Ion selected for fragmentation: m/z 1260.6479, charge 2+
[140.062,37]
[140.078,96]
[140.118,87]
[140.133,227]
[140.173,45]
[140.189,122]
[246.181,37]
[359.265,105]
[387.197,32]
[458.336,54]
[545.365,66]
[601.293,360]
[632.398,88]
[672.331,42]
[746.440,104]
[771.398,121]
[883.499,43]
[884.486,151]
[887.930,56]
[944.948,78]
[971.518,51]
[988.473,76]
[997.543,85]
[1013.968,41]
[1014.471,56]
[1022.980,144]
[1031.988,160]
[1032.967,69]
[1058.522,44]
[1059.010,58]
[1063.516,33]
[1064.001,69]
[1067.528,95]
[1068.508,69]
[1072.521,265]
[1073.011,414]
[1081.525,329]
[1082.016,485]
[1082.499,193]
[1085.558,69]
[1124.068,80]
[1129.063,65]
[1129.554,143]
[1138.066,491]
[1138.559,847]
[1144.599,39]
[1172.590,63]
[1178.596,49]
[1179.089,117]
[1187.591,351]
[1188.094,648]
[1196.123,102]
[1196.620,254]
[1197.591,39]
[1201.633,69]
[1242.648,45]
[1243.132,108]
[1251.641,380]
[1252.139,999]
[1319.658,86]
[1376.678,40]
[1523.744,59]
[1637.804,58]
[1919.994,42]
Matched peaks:
- 246.181: y2 +VK
- 359.265: y3 +I
- 458.336: y4 +V
- 545.365: y5 +S
- 632.398: y6 +S
- 746.440: y7 +N
- 883.499: y8 +H
- 997.543: y10 +GG
- 1144.599: y11 +F
- 1201.633: y12 +G
- 1919.994: y19
- 1196.123: y23^2
- 387.197: b3 +ETR
- 601.293: b5 +VD
- 672.331: b6 +A
- 771.398: b7 +V
- 884.486: b8 +L
- 971.518: b9 +S
- 1085.558: b10 +N
- 1172.590: b11 +S
- 1319.658: b12 +F
- 1376.678: b13 +G
- 1523.744: b14 +F
- 1637.804: b16 +GG
- 887.930: b17^2 +H
- 944.948: b18^2 +N
- 988.473: b19^2 +S
- 1031.988: b20^2 +S
- 1081.525: b21^2 +V
- 1138.066: b22^2 +I
- 1187.591: b23^2 +V
- 1022.980: b20-H2O^2
- 1072.521: b21-H2O^2
- 1073.011: b21-NH3^2
- 1129.063: b22-H2O^2
- 1129.554: b22-NH3^2
- 1178.596: b23-H2O^2
- 1179.089: b23-NH3^2
- 1251.641: parent-H2O^2
- 1252.139: parent-NH3^2
- 1138.559: b22^2+i
- 1188.094: b23^2+i
- 1196.620: y23^2+i
Best match: ETRVDAVLSNSFGFGGHNSSVIVK
Certainty: confident, 99%
Modifications: none
Elemental formula: C110H174N32O36
Calculated monoisotopic mass: 2519.2769 Da
Cleavages seen: 20 of 23
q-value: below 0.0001
Source protein: 3-oxoacyl-[acyl-carrier-protein] synthase 2 (Amuc_1327, B2UKM8)
Protein's organism: Akkermansia muciniphila
Measured neutral mass: 2519.281 Da

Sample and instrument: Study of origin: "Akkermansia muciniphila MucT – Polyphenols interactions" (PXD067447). The sample originates from Akkermansia muciniphila ATCC BAA-835. Sample conditions: strain: MucT (ATCC BAA-835); material: cells; medium: basal medium; treatment: vehicle control; time: 21 h. Enzyme: trypsin. Peptides were fragmented with HCD and the spectra were recorded on Orbitrap Exploris 480.